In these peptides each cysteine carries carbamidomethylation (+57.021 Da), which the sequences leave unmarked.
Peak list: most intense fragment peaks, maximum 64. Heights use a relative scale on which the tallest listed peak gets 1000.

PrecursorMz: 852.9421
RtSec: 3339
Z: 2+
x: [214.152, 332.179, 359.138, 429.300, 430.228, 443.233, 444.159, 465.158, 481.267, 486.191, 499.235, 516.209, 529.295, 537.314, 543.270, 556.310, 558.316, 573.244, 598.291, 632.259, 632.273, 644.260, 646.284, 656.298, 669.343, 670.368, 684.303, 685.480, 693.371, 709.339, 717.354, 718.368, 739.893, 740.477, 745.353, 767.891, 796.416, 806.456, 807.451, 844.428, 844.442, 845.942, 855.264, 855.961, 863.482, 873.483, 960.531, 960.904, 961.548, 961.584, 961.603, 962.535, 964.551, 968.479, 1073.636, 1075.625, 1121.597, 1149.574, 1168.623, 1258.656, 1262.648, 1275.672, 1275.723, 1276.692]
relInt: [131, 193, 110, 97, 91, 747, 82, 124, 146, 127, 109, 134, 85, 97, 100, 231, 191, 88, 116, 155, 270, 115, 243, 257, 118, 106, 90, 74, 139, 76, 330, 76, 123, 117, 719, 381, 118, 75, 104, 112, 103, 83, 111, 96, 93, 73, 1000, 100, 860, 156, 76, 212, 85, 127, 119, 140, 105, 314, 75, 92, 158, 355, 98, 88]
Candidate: AVGMASDIPGLHLPGGGR
Chance of being right: 99%
Other candidates: none close
Elemental formula: C73H121N23O22S | Theoretical neutral mass: 1703.8777 Da | Precursor error: -4.7 ppm | Protein: Golgi-specific brefeldin A-resistance guanine nucleotide exchange factor 1 (GBF1, Q92538) | Residues: 635-652 | Order not shown by the fragments: A1-V2, G3-A5, S6-D7, P14-R18
Assigned peaks:
960.531: y10
443.233: y5
745.353: b8
767.891: y16++
1275.672: y13
717.354: a8
1149.574: b12
632.273: b7
556.310: y6
1262.648: b13
693.371: y7
1073.636: y11
844.428: parent-NH3++
499.235: b6-H2O
537.314: y11++
863.482: y9
1258.656: y13-NH3
806.456: y8

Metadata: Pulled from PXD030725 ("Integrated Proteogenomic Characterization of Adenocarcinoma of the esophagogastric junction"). Species of origin: Homo sapiens. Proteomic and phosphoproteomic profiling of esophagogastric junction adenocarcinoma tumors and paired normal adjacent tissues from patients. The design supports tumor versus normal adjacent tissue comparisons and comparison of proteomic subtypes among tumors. Digestion enzyme: trypsin. Instrument used: autoflex.